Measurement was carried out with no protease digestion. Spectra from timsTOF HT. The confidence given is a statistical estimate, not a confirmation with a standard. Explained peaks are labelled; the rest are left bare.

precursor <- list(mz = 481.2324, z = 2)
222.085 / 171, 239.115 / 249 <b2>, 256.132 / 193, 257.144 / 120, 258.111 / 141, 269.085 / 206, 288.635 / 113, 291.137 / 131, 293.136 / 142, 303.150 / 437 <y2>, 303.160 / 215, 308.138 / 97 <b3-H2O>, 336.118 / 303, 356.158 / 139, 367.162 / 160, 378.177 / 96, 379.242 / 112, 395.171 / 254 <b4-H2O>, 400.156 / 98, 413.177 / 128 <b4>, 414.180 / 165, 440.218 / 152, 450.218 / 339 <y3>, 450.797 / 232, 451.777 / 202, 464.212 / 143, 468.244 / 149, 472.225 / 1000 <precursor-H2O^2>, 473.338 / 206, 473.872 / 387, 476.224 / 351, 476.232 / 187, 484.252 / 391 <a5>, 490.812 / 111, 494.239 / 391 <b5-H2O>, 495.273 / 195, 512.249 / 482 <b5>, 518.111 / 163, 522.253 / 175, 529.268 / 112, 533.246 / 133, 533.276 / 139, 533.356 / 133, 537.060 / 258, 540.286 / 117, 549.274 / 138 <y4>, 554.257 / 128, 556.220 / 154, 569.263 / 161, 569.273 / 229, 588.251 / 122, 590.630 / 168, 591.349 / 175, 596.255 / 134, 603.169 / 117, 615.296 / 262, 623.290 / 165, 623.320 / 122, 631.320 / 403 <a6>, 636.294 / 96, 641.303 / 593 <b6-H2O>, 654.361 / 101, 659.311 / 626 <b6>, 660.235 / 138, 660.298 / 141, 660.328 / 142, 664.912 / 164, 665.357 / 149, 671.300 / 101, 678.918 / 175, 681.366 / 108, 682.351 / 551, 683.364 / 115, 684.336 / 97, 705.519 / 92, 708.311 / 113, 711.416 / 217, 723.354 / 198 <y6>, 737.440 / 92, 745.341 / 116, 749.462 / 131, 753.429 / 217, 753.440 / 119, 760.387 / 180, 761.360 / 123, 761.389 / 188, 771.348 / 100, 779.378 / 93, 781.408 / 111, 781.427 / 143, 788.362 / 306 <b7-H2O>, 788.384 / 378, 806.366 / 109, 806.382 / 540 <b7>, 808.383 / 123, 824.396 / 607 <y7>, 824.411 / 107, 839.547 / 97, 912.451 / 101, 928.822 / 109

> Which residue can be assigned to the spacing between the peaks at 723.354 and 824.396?
Spacing 101.042 -> threonine (T), residue mass 101.048.

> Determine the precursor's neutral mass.
The m/z less the proton mass (1.00728), all multiplied by 2, is 960.450 Da.

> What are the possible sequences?
HTSSVFFH
Reliability: confident, 99%

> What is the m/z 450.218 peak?
For m/z 450.218, the assignment is y3: the last 3 residues (FFH), charge 1+.

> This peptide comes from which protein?
Alanine--glyoxylate aminotransferase 2, mitochondrial (Agxt2, Q3UEG6), residues 135 to 142.